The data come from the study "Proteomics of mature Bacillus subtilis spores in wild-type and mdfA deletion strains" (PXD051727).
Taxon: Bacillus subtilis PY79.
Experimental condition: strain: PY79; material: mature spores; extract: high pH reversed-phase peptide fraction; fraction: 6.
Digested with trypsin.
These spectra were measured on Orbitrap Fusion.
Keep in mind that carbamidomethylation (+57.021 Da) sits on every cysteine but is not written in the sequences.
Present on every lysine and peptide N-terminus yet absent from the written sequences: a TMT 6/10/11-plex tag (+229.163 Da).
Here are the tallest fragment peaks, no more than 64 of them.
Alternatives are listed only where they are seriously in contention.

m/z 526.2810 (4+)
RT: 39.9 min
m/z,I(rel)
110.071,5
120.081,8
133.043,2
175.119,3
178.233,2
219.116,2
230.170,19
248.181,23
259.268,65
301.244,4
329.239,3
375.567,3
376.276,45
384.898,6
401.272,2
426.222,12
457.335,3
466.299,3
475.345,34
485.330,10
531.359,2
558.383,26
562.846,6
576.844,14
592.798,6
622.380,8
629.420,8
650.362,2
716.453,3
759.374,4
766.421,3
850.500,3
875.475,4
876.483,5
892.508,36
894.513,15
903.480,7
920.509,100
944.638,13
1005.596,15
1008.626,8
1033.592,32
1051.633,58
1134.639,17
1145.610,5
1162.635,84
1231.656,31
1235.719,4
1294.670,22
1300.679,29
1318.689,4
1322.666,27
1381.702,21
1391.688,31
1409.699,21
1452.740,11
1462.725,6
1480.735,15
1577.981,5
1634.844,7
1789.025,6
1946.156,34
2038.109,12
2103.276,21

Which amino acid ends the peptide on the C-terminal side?
K (lysine).

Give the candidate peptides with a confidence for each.
GRPGWHIECSAM[+15.9949]VK, confident, 99%

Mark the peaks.
Imm-H (110.071); Imm-C(cam) (133.043); tag ion (230.170); y(1) (376.276); y(2)-H2O (457.335); y(2) (475.345); y(3)-CH4SO (558.383); y(3) (622.380); y(4)-CH4SO (629.420); y(5)-CH4SO (716.453); b(5)-NH3 (766.421); y(6)-CH4SO (876.483); a(6) (892.508); b(6)-NH3 (903.480); b(6) (920.509); a(7) (1005.596); b(7) (1033.592); a(8) (1134.639); b(8)-NH3 (1145.610); b(8) (1162.635); a(9) (1294.670); b(9) (1322.666); a(10) (1381.702); b(10)-H2O (1391.688); b(10) (1409.699); a(11) (1452.740); b(11)-H2O (1462.725); b(11) (1480.735)

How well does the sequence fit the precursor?
The calculated m/z comes out at 526.2814, for an error of -0.8 ppm.

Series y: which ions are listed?
y1, y2 and y3.

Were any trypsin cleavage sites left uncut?
None were missed.

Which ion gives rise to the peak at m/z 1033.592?
Identity of m/z 1033.592: b(7) - the first 7 residues (GRPGWHI), charge 1+.